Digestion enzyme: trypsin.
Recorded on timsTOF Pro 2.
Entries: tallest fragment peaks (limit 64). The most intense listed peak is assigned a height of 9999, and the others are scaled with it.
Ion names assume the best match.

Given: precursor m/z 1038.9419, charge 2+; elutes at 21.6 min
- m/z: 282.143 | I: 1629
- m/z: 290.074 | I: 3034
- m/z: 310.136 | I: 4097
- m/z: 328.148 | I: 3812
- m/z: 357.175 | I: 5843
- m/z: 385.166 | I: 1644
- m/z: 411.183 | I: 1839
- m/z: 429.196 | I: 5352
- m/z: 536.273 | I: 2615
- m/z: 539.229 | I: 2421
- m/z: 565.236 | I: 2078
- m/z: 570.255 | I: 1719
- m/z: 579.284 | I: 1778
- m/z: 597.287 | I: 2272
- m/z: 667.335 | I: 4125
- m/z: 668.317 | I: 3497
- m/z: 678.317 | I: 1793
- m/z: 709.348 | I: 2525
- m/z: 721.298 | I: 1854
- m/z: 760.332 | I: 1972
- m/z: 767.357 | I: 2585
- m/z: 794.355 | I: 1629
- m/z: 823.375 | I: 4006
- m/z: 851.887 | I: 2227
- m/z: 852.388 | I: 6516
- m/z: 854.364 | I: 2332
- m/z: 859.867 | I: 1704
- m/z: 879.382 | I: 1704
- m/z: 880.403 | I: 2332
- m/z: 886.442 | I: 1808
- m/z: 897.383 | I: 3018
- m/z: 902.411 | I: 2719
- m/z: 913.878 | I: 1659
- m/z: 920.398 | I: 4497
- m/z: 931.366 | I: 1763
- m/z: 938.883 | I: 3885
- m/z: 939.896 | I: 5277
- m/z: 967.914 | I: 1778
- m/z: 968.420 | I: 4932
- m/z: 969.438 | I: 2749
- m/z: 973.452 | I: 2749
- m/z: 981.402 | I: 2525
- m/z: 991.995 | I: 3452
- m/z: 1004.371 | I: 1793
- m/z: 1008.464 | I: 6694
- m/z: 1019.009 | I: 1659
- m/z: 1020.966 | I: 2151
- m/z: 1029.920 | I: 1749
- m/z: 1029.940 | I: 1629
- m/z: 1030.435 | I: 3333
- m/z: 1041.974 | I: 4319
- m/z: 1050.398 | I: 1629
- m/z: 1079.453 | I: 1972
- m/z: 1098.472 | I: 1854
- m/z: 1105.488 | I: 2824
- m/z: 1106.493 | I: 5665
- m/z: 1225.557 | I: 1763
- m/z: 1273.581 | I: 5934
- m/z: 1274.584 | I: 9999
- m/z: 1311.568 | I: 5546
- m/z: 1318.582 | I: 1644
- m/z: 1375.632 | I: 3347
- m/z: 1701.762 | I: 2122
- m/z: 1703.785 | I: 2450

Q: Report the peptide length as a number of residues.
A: 17 residues long.

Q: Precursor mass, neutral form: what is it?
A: Taking the proton mass 1.00728 off the m/z and then multiplying by 2 gives 2075.869 Da.

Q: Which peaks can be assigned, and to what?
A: 539.229 is y4; 667.335 is y5; 897.383 is y7; 968.420 is y8; 1311.568 is y11; 794.355 is y13^2; 938.883 is y15^2; 981.402 is b8; 879.382 is y7-H2O; 1079.453 is y9-NH3; 721.298 is y12-NH3^2; 1029.940 is parent-H2O^2; 1030.435 is parent-NH3^2

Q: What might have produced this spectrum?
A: SIC[+57.0215]EEFSQQADDKGC[+57.0215]FR
Estimated confidence: 0.99